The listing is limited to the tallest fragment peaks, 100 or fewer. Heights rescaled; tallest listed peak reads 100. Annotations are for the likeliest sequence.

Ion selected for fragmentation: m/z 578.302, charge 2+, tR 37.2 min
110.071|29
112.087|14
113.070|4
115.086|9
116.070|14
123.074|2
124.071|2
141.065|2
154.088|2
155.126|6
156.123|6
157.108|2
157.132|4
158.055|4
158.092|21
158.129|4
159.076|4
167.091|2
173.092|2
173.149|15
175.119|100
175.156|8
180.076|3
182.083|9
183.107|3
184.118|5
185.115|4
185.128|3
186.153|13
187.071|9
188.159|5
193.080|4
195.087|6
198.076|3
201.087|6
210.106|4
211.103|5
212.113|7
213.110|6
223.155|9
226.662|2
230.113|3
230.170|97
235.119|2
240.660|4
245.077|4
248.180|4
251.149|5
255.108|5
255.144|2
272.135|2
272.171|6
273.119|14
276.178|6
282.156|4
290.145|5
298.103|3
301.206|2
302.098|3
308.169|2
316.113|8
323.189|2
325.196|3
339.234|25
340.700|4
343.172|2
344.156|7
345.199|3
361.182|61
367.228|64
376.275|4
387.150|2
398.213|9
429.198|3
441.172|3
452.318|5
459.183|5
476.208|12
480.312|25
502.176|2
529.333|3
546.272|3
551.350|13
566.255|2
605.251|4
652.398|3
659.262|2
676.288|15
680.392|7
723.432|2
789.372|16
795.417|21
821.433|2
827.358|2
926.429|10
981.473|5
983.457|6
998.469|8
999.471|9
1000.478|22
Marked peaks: 110.071 (immonium H), 112.087 (immonium R-NH3), 157.108 (y1-H2O), 157.132 (internal-IA-CO), 158.092 (y1-NH3), 159.076 (internal-DA-CO), 173.092 (internal-AE-CO), 175.119 (y1), 185.128 (internal-IA), 187.071 (internal-DA), 201.087 (internal-AE), 230.170 (intact tag), 245.077 (internal-ED), 272.135 (y2-H2O), 273.119 (y2-NH3), 290.145 (y2), 298.103 (internal-AED-H2O), 302.098 (internal-DAD), 316.113 (internal-AED), 339.234 (a1), 340.700 (b4++), 343.172 (y3-H2O), 344.156 (y3-NH3), 361.182 (y3), 367.228 (b1), 387.150 (internal-AEDA), 398.213 (b5++), 429.198 (internal-IAED), 452.318 (a2), 459.183 (y4-NH3), 476.208 (y4), 480.312 (b2), 551.350 (b3), 605.251 (y5), 652.398 (a4), 659.262 (y6-NH3), 676.288 (y6), 680.392 (b4), 789.372 (y7), 795.417 (b5), 981.473 (b7)
Candidates:
  (tmt)-HIAEDADR (confidence 99%)
PTMs: a TMT 6/10/11-plex tag on the N-terminus | Theoretical neutral mass: 1154.5883 Da | Matched intensity: 68% | Bonds covered: 7 of 7 | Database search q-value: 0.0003 | Measured neutral mass: 1154.589 Da | Residues the ladder does not order: none

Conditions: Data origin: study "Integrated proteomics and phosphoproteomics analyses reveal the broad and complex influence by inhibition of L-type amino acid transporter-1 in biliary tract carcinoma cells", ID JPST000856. The specimen is from Homo sapiens. The sample: strain: HuCCT1; material: biliary tract cancer cells; extract: whole proteome. enzyme=trypsin. Data acquired on Q Exactive.